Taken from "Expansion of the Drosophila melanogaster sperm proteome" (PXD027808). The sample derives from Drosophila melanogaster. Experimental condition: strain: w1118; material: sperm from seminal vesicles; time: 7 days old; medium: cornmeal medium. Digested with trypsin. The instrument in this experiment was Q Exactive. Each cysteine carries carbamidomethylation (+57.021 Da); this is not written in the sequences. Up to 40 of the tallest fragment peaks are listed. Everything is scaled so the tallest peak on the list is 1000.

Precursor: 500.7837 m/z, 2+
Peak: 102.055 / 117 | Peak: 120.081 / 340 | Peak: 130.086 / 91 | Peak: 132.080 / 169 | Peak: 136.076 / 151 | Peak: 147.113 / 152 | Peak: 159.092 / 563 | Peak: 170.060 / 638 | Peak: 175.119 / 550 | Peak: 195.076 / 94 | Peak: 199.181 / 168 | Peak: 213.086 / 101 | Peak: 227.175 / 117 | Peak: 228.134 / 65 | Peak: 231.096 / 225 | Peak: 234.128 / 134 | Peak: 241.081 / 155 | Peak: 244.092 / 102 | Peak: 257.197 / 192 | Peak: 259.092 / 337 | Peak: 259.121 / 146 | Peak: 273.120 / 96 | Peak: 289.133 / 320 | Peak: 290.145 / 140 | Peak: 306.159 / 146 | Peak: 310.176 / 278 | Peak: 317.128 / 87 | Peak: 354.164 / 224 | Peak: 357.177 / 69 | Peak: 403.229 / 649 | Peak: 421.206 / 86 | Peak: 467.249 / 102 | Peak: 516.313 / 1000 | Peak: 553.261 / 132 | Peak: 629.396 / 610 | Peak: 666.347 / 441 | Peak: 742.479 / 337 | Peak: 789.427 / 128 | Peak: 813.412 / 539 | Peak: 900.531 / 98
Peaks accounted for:
- a1, 102.055
- y1, 175.119
- int(LL-CO), 199.181
- int(LL), 227.175
- a2, 231.096
- b2-H2O, 241.081
- b2, 259.092
- y2-NH3, 273.120
- y2, 290.145
- b3-H2O, 354.164
- y3, 403.229
- b4-H2O, 467.249
- y4, 516.313
- y5, 629.396
- y6, 742.479
Rank 1: EELLLLDR, probable, 90%
Mods: none
Monoisotopic mass: 999.5601 Da
Error: -7.2 ppm
Backbone bonds with an ion: 6 of 7
Protein match: GH27858p (Dmel\CG3345, Q9VPM3)
Organism: Drosophila melanogaster